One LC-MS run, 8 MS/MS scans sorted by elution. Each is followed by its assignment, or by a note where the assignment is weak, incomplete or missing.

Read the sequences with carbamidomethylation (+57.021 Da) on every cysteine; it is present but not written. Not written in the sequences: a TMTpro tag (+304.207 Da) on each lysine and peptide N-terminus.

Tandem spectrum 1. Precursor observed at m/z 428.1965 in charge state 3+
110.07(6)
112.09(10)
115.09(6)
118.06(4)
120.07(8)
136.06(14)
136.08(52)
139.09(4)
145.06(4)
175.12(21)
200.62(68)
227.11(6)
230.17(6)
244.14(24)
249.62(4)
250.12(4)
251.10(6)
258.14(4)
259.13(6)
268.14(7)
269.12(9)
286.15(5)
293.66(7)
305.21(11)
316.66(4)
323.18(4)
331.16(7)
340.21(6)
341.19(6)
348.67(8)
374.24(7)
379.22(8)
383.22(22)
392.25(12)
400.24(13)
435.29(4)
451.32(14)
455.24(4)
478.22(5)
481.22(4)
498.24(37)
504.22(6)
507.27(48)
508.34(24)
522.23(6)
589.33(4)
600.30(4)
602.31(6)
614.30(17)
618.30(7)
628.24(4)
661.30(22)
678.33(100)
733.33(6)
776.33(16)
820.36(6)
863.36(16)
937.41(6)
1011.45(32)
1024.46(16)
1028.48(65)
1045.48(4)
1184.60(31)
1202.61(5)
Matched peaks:
mz,ion
112.09,R-NH3 immonium
136.08,Y immonium
175.12,y1
200.62,y3-H3PO4²⁺
244.14,y2-H3PO4
258.14,y4-H3PO4²⁺
305.21,intact tag
392.25,b1
400.24,y3-H3PO4
507.27,b2
678.33,y5-H3PO4
Proposed sequence: SDYDRS(ph)R
ID confidence: 99%
Calculated mass: 1281.5675 Da
Error: +0.1 ppm
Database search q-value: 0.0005
Taxon: Mus musculus

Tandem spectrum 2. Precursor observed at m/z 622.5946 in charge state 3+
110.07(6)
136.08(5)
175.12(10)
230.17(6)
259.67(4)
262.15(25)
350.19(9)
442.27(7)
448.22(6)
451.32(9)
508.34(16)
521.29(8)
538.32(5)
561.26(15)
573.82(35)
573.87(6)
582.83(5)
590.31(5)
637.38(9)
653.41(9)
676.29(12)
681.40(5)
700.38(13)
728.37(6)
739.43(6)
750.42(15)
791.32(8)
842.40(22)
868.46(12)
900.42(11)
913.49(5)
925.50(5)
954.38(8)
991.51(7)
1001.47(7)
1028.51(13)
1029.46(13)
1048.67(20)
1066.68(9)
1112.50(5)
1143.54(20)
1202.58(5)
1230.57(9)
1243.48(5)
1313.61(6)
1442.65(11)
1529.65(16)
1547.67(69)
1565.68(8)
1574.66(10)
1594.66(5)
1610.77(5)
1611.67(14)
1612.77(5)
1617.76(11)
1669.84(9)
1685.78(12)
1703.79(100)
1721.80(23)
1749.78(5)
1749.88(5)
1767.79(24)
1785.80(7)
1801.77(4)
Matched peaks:
mz,ion
136.08,Y immonium
175.12,y1
259.67,b2²⁺
262.15,y2
561.26,y5-CH4SO
653.41,a3
676.29,y6-CH4SO
681.40,b3
750.42,b4-H3PO4
791.32,y7-CH4SO
913.49,b5-H3PO4
954.38,y8-CH4SO
1028.51,b6-H3PO4
1143.54,b7-H3PO4
1230.57,b8-H3PO4
Proposed sequence: RGYS(ph)YDDSM(ox)ESR
ID confidence: 95%
Calculated mass: 1864.7623 Da
Error: -0.2 ppm

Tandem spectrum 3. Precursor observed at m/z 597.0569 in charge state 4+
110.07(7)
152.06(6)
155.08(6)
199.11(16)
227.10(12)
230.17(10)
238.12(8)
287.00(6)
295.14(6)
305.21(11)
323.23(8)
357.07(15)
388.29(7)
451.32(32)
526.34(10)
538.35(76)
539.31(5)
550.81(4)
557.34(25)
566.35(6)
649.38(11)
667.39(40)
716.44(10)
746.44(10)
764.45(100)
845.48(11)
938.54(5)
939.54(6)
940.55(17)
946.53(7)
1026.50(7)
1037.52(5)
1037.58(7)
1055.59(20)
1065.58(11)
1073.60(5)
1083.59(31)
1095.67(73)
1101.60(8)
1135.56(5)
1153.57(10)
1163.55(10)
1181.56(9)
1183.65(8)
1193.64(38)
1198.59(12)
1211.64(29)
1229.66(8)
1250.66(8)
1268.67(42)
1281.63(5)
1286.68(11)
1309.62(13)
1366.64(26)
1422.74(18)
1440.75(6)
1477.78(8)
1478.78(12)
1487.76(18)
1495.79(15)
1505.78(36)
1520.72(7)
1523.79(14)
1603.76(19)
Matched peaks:
mz,ion
110.07,H immonium
155.08,int GP
199.11,int TP
227.10,int PE
305.21,intact tag
451.32,y1
538.35,y2
649.38,y3-H2O
667.39,y3
716.44,b4-H3PO4
746.44,y4-H2O
764.45,y4
845.48,b5-H3PO4
946.53,b6-H3PO4
1026.50,b6-H2O
1083.59,b7-H3PO4
1153.57,a7
1163.55,b7-H2O
1181.56,b7
1211.64,b8-H3PO4
1268.67,b9-H3PO4
1281.63,a8
1309.62,b8
1366.64,b9
1422.74,b11-H3PO4
1520.72,b11
1523.79,b12-H3PO4
1603.76,b12-H2O
Proposed sequence: RVSS(ph)ETHQGPGTPESK
ID confidence: 55%
Next best: RVS(ph)SETHQGPGTPESK - 40%
Localization is not certain.
Taxon: Mus musculus

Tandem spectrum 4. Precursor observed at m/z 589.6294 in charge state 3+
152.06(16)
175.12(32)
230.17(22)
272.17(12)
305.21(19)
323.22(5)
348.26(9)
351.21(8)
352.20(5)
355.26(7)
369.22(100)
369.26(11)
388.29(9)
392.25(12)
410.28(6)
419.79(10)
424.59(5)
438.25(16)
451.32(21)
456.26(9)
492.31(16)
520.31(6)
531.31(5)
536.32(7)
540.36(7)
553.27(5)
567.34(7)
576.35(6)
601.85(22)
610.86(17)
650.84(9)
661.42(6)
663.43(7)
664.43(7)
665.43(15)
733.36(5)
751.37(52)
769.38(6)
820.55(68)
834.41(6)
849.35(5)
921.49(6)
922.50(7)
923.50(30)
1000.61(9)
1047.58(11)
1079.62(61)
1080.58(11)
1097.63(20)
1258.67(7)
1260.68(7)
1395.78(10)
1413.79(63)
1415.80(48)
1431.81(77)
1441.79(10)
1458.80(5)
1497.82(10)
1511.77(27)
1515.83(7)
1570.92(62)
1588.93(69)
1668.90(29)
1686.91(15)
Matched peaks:
mz,ion
175.12,y1
272.17,y2
305.21,intact tag
351.21,y3-H2O
352.20,y3-NH3
369.22,y3
369.26,b1²⁺
438.25,y4-H3PO4
553.27,y5-H3PO4
567.34,b5-H3PO4²⁺
650.84,b6-H3PO4²⁺
751.37,y7-H3PO4
820.55,b2-H3PO4
849.35,y7
Proposed sequence: KT(ph)PTDS(ph)PPR
ID confidence: 98%
Calculated mass: 1765.8662 Da
Error: +0.1 ppm
Taxon: Mus musculus

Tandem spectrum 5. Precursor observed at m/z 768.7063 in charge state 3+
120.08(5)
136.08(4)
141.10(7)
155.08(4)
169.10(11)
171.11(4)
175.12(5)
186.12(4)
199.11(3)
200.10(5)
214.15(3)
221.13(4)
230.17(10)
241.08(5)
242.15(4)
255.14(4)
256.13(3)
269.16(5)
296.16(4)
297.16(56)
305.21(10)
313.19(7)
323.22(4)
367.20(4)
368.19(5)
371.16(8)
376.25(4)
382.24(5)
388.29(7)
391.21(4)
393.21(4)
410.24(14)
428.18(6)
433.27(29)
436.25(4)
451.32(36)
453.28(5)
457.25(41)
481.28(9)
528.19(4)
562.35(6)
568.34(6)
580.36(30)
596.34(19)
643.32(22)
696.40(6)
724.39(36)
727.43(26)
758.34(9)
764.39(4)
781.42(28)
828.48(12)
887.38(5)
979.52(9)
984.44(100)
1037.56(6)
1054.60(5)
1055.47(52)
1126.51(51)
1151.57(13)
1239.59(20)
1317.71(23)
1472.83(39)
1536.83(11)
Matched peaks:
mz,ion
120.08,F immonium
136.08,Y immonium
256.13,int GPT
305.21,intact tag
371.16,int PTGD
433.27,b1
451.32,y1
562.35,y2-H2O
568.34,a2
580.36,y2
596.34,b2
696.40,a3
724.39,b3
727.43,y3
764.39,b4-NH3
781.42,b4
828.48,y4
979.52,b6
1151.57,b8
Proposed sequence: QYQGPTGDSS(ph)ATFEK
ID confidence: 55%
Next best: QYQGPTGDS(ph)SATFEK - 40%
Localization is not certain.
Taxon: Mus musculus

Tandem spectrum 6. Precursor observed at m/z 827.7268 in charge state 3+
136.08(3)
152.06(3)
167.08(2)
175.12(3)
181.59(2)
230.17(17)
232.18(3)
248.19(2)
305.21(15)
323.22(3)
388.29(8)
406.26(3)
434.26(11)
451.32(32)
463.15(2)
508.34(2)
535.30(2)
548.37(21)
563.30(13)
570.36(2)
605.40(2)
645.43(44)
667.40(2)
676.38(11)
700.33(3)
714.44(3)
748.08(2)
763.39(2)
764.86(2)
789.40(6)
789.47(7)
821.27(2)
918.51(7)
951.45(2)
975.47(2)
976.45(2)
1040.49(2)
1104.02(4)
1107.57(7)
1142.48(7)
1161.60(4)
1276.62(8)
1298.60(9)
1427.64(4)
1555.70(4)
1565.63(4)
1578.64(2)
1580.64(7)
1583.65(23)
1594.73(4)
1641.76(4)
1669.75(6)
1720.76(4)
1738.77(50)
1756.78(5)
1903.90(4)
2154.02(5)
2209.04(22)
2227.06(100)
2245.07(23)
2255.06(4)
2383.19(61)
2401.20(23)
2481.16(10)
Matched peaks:
mz,ion
136.08,Y immonium
305.21,intact tag
451.32,y1
548.37,y2
645.43,y3
1107.57,b8-H3PO4
1276.62,y7
1669.75,y10
1738.77,b12-H3PO4
1756.78,y11
2481.16,parent
Proposed sequence: SGYLSS(ph)PEY(ph)PQYPPK
ID confidence: 15%
Next best: SGYLSS(ph)PEY(ph)PQPYPK - 10%; SGYLSS(ph)PEYPQPY(ph)PK - 10%; SGYLS(ph)SPEY(ph)PQPYPK - 5%

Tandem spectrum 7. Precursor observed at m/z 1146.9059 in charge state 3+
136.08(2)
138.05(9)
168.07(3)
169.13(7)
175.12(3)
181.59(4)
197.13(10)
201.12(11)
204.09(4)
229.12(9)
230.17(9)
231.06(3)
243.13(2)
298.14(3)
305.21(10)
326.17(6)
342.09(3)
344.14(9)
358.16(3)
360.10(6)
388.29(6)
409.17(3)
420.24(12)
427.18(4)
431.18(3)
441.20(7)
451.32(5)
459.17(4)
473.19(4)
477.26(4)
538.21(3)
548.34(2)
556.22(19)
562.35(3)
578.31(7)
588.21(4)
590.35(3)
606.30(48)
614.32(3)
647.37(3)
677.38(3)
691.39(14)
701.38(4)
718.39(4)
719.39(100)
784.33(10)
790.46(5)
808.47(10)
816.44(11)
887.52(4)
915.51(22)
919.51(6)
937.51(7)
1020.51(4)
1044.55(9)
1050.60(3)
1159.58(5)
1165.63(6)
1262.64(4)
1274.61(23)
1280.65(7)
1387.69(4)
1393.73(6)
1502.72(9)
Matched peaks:
mz,ion
169.13,int PV-CO
197.13,int PV
201.12,int LS
229.12,int VE
231.06,int DD
243.13,y2-H2O
305.21,intact tag
326.17,int PVE
342.09,int EDD-H2O
344.14,int VED
358.16,y3-H2O
360.10,int EDD
420.24,b1
431.18,int DLSD
441.20,int PVED
459.17,int VEDD
473.19,int EDDI
477.26,b2
548.34,int KD
556.22,int PVEDD
562.35,int EK
578.31,a3
606.30,b3
677.38,int EKD
691.39,a4
701.38,b4-H2O
719.39,b4
790.46,y4-H2O
808.47,y4
816.44,b5
887.52,a6
915.51,b6
919.51,y5-H2O
937.51,y5
1044.55,b7
1050.60,y6
1159.58,b8
1165.63,y7
1262.64,y8-H2O
1274.61,b9
1280.65,y8
1387.69,b10
1393.73,y9
1502.72,b11
Proposed sequence: DGELPVEDDIDLSDVELDDLEKDEL
ID confidence: 99%
Calculated mass: 3437.6958 Da
Error: +0.0 ppm
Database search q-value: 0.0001
Taxon: Mus musculus

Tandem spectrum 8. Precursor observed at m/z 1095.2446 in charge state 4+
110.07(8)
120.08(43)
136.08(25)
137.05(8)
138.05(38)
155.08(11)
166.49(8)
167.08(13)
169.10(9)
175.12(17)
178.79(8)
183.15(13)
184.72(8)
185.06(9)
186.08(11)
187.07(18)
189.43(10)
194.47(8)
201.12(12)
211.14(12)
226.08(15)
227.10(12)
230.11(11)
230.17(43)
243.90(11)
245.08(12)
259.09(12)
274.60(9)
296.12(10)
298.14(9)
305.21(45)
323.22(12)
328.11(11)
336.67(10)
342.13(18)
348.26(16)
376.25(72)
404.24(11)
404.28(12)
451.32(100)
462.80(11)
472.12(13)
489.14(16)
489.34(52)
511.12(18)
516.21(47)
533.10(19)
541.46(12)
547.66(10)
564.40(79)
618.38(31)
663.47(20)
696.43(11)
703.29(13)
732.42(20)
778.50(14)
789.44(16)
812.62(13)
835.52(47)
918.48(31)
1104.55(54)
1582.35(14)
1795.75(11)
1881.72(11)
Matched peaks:
mz,ion
120.08,F immonium
187.07,int GE
227.10,int EP
245.08,int DE
259.09,int EE
305.21,intact tag
342.13,int DEP
348.26,a1
376.25,b1
451.32,y1
489.34,b2
564.40,y2
618.38,b3
663.47,y3
703.29,int PEDFVD
732.42,b4
778.50,y4
789.44,b5
835.52,y5
918.48,b6
1104.55,b8
Proposed sequence: ALENGEADEPS(ph)FS(ph)DPEDFVDDVSEEELLGDVLK
ID confidence: 35%
Next best: ALENGEADEPS(ph)FSDPEDFVDDVS(ph)EEELLGDVLK - 30%; ALENGEADEPSFS(ph)DPEDFVDDVS(ph)EEELLGDVLK - 20%
Localization is not certain.
Taxon: Mus musculus

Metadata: Taxon: Mus musculus. The sample was digested using trypsin. Instrument: Orbitrap Fusion Lumos.